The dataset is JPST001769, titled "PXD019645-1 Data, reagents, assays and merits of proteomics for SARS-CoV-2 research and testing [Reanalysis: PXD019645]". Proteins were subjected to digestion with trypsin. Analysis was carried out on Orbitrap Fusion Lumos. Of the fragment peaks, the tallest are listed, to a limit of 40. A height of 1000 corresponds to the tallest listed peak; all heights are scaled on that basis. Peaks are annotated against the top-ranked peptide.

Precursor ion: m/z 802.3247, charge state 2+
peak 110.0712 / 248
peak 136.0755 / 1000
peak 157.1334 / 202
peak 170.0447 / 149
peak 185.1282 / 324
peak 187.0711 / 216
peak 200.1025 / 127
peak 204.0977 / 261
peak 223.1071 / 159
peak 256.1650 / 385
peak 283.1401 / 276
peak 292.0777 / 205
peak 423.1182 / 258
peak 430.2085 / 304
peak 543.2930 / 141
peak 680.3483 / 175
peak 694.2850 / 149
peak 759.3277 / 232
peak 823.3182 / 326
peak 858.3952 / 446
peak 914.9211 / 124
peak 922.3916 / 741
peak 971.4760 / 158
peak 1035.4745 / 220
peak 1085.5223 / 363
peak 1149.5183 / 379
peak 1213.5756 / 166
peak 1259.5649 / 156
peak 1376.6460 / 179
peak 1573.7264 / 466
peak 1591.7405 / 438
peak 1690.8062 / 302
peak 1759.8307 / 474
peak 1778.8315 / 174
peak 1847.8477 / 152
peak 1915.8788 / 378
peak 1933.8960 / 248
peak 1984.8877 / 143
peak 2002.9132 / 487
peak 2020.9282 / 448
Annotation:
110.0712,Imm-H
Likeliest peptide: MHC(cam)GPPDMVC(cam)ETK(ac)
Match confidence: low
Observed mass: 1602.635 Da